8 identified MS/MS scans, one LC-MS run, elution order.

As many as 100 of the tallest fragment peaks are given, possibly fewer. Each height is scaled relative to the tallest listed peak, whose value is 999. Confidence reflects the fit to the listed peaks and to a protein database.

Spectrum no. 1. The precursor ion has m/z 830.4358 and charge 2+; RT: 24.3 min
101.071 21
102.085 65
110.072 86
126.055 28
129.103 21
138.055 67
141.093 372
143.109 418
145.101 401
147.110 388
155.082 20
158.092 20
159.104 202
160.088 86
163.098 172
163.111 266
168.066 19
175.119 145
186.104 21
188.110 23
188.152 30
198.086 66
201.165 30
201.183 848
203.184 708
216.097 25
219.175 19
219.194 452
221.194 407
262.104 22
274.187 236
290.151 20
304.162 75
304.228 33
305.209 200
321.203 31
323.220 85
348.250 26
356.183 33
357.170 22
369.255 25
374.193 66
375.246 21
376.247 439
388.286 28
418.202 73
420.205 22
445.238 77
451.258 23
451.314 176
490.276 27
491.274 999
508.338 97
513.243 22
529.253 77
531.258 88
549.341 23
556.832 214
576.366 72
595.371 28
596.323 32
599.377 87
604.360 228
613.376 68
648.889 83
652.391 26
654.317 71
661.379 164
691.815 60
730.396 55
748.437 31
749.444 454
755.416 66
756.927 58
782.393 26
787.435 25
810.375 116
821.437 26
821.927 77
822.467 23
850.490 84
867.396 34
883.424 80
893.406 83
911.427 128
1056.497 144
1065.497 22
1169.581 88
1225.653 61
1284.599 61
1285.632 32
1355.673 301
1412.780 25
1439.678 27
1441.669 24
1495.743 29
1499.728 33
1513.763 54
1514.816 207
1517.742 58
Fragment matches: tag ion (305.21), a1 (348.25), b1 (376.25), y1 (451.31), b2 (491.27), y2 (508.34), a3 (576.37), y3 (595.37), b3 (604.36), y4 (652.39), b4 (661.38), y5 (749.44), b5 (810.38), parent-H2O^2 (821.44), parent-NH3^2 (821.93), y6 (850.49), a6 (883.42), b6-H2O (893.41), b6 (911.43), y8 (1056.50), b8 (1065.50), y9 (1169.58), y10 (1284.60)
Interpretation: [+304.2054]-ADIGC[+45.9877]TPGSGK[+304.2054] - good

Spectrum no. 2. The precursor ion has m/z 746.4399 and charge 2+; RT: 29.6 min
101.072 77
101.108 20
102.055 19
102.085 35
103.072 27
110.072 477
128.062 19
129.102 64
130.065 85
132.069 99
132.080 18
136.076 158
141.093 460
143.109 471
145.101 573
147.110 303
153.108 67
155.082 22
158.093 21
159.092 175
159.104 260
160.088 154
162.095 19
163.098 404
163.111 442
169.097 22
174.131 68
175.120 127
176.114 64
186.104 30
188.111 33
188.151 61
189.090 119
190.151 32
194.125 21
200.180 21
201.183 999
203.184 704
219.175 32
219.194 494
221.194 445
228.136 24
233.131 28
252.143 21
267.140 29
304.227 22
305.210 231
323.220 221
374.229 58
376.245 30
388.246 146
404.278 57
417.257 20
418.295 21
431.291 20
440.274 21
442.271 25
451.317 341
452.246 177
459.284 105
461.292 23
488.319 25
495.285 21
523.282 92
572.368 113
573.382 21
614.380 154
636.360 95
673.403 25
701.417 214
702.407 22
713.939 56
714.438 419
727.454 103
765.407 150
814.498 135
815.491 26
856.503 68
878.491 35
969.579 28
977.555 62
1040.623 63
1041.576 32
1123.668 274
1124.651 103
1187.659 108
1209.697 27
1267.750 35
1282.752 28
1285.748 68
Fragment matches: E immonium (102.06), Y immonium (136.08), tag ion (305.21), y1 (451.32), b1 (452.25), b2-CH4SO (459.28), a2 (495.29), b2 (523.28), b3-CH4SO (572.37), y2 (614.38), b3 (636.36), parent-CH4SO^2 (714.44), y3 (727.45), b4 (765.41), b5-CH4SO (814.50), y4 (856.50), b5 (878.49), y5 (969.58), b6-CH4SO (977.56), y6 (1040.62)
Interpretation: (+304.21)-M(+15.99)ALEIYK(+304.21) - good

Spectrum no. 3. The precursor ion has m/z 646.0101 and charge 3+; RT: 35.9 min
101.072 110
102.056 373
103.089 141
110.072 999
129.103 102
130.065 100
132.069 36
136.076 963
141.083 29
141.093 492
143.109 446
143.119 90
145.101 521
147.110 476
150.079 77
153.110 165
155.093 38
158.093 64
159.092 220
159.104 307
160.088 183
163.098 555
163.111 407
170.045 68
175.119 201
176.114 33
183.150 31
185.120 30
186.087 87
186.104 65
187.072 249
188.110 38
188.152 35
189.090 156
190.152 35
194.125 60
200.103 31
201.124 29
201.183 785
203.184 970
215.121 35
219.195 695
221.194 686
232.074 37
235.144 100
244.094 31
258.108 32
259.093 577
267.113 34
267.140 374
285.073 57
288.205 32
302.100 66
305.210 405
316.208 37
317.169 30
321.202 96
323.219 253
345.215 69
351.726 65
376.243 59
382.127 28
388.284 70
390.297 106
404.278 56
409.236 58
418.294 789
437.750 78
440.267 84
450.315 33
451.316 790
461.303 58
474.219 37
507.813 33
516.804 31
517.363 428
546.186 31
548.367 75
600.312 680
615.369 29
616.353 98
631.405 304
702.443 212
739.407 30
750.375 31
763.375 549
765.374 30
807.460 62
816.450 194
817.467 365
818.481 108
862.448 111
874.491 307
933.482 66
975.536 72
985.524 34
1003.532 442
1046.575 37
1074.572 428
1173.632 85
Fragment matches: E immonium (102.06), Y immonium (136.08), int ADG (244.09), int GEA (258.11), tag ion (305.21), a1 (390.30), b1 (418.29), y1 (451.32), b2 (517.36), y2 (600.31), b3 (631.41), b4 (702.44), y3 (763.38), b5 (817.47), y4 (862.45), b6 (874.49), y5 (933.48), a7 (975.54), b7-H2O (985.52), b7 (1003.53), a8 (1046.58), b8 (1074.57), b9 (1173.63)
Interpretation: [+304.2054]-LVNADGEAVYC[+45.9877]K[+304.2054] - good

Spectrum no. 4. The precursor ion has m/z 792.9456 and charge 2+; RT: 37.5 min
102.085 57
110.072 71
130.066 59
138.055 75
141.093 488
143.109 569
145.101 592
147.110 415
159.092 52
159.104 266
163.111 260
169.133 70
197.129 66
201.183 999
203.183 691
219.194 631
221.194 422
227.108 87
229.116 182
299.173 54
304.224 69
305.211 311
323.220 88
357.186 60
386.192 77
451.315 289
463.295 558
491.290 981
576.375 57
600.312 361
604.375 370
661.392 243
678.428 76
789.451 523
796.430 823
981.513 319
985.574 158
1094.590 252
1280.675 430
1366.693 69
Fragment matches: W immonium (159.09), int PV-CO (169.13), int PV (197.13), tag ion (305.21), y1 (451.32), a1 (463.30), b1 (491.29), a2 (576.38), y2 (600.31), b2 (604.38), b3 (661.39), b4 (789.45), y4 (796.43), y6 (981.51), b6 (985.57), y7 (1094.59)
Interpretation: [+304.2054]-WIGQPVC[+45.9877]K[+304.2054] - good

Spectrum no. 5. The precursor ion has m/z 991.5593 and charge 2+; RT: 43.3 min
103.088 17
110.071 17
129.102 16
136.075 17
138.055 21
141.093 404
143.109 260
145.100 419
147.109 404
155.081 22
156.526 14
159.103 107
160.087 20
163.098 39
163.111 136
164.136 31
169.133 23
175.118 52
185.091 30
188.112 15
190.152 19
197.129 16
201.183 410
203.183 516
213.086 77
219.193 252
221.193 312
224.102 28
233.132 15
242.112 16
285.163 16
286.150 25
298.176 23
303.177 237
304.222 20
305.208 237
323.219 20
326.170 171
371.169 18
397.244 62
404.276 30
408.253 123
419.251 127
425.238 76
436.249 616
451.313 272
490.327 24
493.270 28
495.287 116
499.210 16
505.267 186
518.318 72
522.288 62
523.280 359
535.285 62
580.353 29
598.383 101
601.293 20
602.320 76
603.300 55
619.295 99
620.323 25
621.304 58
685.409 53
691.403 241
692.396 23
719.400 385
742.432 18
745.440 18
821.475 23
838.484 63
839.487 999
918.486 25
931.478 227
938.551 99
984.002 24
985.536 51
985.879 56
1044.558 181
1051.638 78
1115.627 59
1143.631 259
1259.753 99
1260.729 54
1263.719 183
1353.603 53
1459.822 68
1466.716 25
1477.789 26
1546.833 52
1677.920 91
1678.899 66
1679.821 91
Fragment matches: int PG (155.08), int SP (185.09), int PD (213.09), int PGS-H2O (224.10), int PGS (242.11), tag ion (305.21), int PDL (326.17), a1 (408.25), int VPDL (425.24), b1 (436.25), y1 (451.31), a2 (495.29), b2-H2O (505.27), int PVPDL (522.29), b2 (523.28), y2 (598.38), b3-H2O (602.32), y3 (685.41), a4 (691.40), b4 (719.40), y4 (742.43), y5-H2O (821.48), y5 (839.49), b6 (931.48), y6 (938.55), b7 (1044.56), y7 (1051.64), a8 (1115.63), b8 (1143.63), y9 (1263.72), y11 (1459.82)
Interpretation: (+304.21)-MSPVPDLVPGSFK(+304.21) - firm

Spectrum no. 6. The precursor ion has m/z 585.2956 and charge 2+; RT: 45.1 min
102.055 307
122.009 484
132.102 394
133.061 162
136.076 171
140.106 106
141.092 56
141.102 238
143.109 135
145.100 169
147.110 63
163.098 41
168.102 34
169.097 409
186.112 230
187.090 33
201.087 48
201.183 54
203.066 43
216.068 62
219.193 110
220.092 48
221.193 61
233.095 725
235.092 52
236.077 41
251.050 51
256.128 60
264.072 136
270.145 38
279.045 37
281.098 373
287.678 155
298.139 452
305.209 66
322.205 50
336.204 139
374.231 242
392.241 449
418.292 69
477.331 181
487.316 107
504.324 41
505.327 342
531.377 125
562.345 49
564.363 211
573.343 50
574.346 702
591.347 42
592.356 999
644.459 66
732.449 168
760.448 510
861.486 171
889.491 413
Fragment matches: E immonium (102.06), y1 (132.10), int PA-CO (141.10), int PA (169.10), int AE (201.09), int EC[+45.9877]-CO (251.05), int SPA (256.13), int EC[+45.9877] (279.05), y2 (281.10), int PAE (298.14), tag ion (305.21), b1 (392.24), a2 (477.33), b2-H2O (487.32), b2 (505.33), a3 (564.36), b3-H2O (574.35), b3 (592.36), a5 (732.45), b5 (760.45), b6 (889.49)
Interpretation: [+304.2054]-SLSPAEC[+45.9877]L - good

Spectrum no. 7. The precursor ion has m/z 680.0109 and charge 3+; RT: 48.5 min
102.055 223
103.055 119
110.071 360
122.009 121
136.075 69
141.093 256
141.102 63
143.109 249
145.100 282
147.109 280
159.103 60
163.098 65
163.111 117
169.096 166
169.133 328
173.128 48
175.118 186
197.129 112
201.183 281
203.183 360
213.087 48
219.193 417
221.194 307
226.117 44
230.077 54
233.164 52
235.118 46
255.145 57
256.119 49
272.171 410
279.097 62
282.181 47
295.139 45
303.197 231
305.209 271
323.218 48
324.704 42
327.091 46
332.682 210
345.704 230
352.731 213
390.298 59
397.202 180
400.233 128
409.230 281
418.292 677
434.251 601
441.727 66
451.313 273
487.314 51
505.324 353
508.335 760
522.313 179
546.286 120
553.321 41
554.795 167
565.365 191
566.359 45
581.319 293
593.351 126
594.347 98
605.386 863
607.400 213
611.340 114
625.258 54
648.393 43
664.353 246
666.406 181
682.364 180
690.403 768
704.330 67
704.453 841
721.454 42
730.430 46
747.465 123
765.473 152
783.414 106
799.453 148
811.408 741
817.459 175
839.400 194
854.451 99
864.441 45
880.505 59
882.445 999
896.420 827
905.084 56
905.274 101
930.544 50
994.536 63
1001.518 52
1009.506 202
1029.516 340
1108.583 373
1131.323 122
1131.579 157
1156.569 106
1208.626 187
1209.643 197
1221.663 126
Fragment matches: E immonium (102.06), H immonium (110.07), y1 (175.12), y2-NH3 (255.15), y2 (272.17), int PAI (282.18), tag ion (305.21), y6^2 (345.70), y3 (409.23), b1 (434.25), y4 (522.31), a2 (553.32), b2 (581.32), y5 (593.35), b3-H2O (664.35), b3 (682.36), y6 (690.40), a4 (783.41), b4 (811.41), y7 (839.40), a5 (854.45), b5-H2O (864.44), b5 (882.45), y8 (896.42), a6 (1001.52), y9 (1009.51), b6 (1029.52), y10 (1156.57)
Interpretation: [+304.2054]-EFTEAFLGC[+45.9877]PAIHPR - good
Probable co-eluting peptide: (+304.21)-IFTVDNNLLPVGK(+304.21) (3+), giving y1 (451.31), y2 (508.34), b2 (565.37), b3 (666.41), y4 (704.45), b4 (765.47), b5 (880.51), b7 (1108.58)

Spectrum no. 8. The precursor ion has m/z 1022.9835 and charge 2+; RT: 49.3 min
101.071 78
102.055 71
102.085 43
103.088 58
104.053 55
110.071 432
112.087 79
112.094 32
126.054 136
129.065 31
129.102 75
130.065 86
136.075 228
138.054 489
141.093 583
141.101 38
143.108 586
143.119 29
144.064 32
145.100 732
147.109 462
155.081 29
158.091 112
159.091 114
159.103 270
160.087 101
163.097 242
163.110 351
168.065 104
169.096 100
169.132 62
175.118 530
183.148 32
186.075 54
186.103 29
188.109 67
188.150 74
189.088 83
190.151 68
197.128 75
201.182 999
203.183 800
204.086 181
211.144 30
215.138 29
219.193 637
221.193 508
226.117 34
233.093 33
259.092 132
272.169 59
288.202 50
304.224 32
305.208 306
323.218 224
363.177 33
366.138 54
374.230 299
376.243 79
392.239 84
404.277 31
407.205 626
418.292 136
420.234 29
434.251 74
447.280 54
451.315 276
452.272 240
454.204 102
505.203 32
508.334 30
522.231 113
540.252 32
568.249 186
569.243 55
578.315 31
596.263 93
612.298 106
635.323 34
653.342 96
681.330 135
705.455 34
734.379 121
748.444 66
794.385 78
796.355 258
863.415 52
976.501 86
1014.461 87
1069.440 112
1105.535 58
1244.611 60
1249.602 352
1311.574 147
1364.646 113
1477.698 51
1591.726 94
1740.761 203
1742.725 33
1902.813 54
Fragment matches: E immonium (102.06), M immonium (104.05), R-NH3 immonium (112.09), y1-NH3 (158.09), y1 (175.12), tag ion (305.21), y3 (407.21), b1 (454.20), y4-NH3 (505.20), y4 (522.23), a2 (540.25), b2 (568.25), y5 (635.32), a3 (653.34), b3 (681.33), y6 (734.38), b4 (796.36), y7 (863.42), y8 (976.50), parent-NH3^2 (1014.46), b7 (1069.44), y9 (1105.54), y11 (1249.60), b9 (1311.57), y12 (1364.65), y13 (1477.70), y14 (1591.73)
Interpretation: [+304.2054]-C[+45.9877]NLDGSELEVIDTMR - good

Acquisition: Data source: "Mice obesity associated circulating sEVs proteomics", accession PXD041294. Digestion of the proteins employed trypsin. The instrument was Q Exactive.